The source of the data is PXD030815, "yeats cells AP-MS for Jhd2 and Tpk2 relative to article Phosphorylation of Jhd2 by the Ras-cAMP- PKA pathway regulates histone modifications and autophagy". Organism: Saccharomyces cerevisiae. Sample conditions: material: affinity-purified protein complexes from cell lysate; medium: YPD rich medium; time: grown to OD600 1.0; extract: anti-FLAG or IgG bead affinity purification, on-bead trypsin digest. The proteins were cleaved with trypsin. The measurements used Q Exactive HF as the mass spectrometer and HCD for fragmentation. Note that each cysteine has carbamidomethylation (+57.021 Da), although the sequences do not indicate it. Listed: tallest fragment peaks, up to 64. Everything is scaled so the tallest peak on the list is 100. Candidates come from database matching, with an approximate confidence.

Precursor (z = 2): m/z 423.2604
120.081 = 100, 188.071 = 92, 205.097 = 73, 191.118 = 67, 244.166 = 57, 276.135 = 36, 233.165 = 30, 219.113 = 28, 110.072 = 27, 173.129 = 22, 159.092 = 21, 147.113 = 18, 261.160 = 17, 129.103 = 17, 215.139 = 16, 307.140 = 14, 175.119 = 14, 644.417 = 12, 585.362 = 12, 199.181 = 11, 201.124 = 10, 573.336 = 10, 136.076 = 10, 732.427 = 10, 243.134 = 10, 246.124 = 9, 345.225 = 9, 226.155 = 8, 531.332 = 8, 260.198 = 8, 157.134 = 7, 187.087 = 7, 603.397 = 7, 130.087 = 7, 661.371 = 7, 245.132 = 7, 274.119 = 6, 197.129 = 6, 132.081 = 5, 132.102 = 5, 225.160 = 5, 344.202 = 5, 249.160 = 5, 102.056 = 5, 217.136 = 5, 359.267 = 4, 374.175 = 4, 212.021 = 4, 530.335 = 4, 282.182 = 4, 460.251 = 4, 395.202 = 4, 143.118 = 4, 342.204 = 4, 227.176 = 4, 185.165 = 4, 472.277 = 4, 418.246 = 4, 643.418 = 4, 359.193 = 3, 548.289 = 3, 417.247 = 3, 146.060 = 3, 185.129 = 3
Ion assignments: 120.081 (imm F) | 129.103 (y1-H2O) | 130.087 (y1-NH3) | 147.113 (y1) | 226.155 (y2-H2O) | 233.165 (a2) | 244.166 (y2) | 261.160 (b2) | 342.204 (internal IID) | 359.193 (y3) | 472.277 (y4) | 585.362 (y5) | 732.427 (y6)
ID: LFIIDPK (99%)
Mods: none | Calculated mass: 844.5058 Da | Precursor mass error: +0.5 ppm | Explained intensity: 31% | Backbone bonds with an ion: 6 of 6 | Measured neutral mass: 844.506 Da